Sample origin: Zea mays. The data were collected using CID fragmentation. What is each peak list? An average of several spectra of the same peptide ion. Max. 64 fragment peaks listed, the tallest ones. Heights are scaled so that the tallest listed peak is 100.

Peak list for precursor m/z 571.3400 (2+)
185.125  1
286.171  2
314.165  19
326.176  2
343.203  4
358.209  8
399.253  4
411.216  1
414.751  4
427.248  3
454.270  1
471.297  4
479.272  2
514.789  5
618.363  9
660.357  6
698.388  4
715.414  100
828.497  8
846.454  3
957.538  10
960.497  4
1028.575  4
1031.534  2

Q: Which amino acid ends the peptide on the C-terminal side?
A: Arginine, symbol R.

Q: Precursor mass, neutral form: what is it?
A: Multiplying (m/z − 1.00728) by 2 gives a neutral mass of 1140.665 Da.

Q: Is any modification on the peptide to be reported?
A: Nope.

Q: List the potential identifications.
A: LAEIPFKPAR
Chance of being right: 99%

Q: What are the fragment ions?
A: 343.203 = y3, 471.297 = y4, 618.363 = y5, 715.414 = y6, 358.209 = y6++, 828.497 = y7, 414.751 = y7++, 957.538 = y8, 479.272 = y8++, 1028.575 = y9, 514.789 = y9++, 185.125 = b2, 314.165 = b3, 427.248 = b4, 326.176 = y3-NH3, 454.270 = y4-NH3, 698.388 = y6-NH3, 286.171 = a3, 399.253 = a4, 411.216 = int. AEIP

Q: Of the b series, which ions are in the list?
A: b2, b3 and b4.

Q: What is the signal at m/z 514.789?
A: That peak, m/z 514.789, is y9++: the last 9 residues (AEIPFKPAR), charge 2+.

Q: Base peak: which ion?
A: m/z 715.414 is y6: the last 6 residues (PFKPAR), charge 1+.